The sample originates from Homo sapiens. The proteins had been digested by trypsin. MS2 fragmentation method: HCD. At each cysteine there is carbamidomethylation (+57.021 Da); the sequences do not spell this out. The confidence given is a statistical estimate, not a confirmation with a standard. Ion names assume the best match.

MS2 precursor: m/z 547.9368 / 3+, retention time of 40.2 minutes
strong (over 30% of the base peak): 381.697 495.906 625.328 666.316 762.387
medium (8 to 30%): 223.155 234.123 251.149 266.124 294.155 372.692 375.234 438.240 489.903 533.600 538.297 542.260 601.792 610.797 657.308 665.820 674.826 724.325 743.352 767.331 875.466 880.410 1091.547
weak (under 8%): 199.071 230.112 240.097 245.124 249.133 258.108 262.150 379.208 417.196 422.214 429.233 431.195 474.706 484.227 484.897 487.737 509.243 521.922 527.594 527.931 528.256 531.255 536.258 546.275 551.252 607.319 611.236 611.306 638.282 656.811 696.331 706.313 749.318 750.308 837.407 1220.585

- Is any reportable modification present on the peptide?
  Yes, as follows: carbamylation on the N-terminus.

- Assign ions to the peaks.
  y2 +SR 262.150 | y3 +L 375.234 | y4 +Y 538.297 | y5 +S 625.328 | y6 +H 762.387 | y6++ 381.697 | y7 +L 875.466 | y7++ 438.240 | y9 +SE 1091.547 | y9++ 546.275 | y10 +E 1220.585 | y10++ 610.797 | y11++ +Q 674.826 | y12++ +H 743.352 | y12+++ 495.906 | b2 +(+43.01)-IH 294.155 | b3 +Q 422.214 | b4 +E 551.252 | b5 +S 638.282 | b6 +E 767.331 | b7 +L 880.410 | b8++ +H 509.243 | y2-NH3 245.124 | y5-H2O 607.319 | y6-H2O++ 372.692 | y7-H2O++ 429.233 | y10-H2O++ 601.792 | y11-H2O++ 665.820 | y11-NH3++ 666.316 | b6-H2O 749.318 | b6-NH3 750.308 | prec-NH3+++ 542.260 | int LH-CO 223.155 | int QE-CO 230.112 | int QE-H2O 240.097 | int LH 251.149 | int QE 258.108 | int HQ 266.124

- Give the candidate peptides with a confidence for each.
  (+43.01)-IHQESELHSYLSR [99%]